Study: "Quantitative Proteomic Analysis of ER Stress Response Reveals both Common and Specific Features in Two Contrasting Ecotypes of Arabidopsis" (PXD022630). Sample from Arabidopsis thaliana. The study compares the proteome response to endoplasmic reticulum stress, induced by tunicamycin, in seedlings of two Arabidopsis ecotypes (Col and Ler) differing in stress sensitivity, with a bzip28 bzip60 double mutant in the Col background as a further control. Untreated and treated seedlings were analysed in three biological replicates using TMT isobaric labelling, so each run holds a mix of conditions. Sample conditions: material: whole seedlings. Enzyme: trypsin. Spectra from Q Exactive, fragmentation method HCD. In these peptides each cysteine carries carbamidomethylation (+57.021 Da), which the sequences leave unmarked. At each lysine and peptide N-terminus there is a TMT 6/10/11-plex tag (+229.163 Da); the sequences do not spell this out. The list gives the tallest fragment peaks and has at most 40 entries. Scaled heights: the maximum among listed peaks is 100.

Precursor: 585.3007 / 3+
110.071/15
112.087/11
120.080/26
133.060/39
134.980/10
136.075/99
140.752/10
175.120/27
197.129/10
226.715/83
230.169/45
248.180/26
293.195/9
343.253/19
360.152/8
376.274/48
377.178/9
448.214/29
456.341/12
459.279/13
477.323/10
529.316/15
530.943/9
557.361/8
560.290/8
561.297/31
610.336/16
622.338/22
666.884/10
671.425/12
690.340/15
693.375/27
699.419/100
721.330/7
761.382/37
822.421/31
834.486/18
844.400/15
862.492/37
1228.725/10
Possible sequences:
- LLENYMAEIASDR: 99%
Mods: only the fixed ones; Error: -6.6 ppm; Residues the ladder does not order: E3-N4, S11-D12
Assigned peaks: 175.12: y1 +R; 377.18: y3 +SD; 448.21: y4 +A; 561.30: y5 +I; 690.34: y6 +E; 761.38: y7 +A; 343.25: b1 +L; 456.34: b2 +L; 699.42: b4 +EN; 862.49: b5 +Y; 360.15: y3-NH3; 671.43: a4; 834.49: a5; 112.09: R-NH3 immonium; 136.08: Y immonium; 230.17: intact tag